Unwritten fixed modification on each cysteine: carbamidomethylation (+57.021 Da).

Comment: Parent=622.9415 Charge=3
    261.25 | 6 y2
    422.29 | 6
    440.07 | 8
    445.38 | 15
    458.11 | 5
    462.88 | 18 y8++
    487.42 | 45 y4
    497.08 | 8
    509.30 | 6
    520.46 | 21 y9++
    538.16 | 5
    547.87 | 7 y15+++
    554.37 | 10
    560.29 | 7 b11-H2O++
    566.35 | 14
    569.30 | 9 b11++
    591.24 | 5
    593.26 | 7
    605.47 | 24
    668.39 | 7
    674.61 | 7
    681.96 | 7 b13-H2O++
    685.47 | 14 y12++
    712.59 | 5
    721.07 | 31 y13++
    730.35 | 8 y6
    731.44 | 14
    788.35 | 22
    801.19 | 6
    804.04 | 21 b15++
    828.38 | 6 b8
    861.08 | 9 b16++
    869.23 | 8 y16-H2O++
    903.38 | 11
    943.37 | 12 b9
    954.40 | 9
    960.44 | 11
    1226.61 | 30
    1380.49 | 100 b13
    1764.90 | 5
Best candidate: (-17.03)-QDTVASKDDGHQDPENK (confidence 0.99)
Modifications: cyclisation to pyroglutamate on the N-terminus
Elemental formula: C75H115N23O33
Calculated monoisotopic mass: 1865.8028 Da
Precursor mass error: -0.0 ppm
Matched intensity: 57%
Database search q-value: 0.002
Protein match: Uncharacterized protein (NPIL_72651, A0A8X6IZR8)
Position in protein: 146-162
Residues the ladder does not order: Q1-D2, T3-V4, S6-D8, G10-H11, Q12-D13, P14-E15

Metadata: The material is from Nephila pilipes. Sample conditions: material: dragline silk. Enzyme: trypsin. Tandem mass spectra were obtained on LTQ Orbitrap. Fragments were measured at unit resolution, so match them within 0.5 m/z.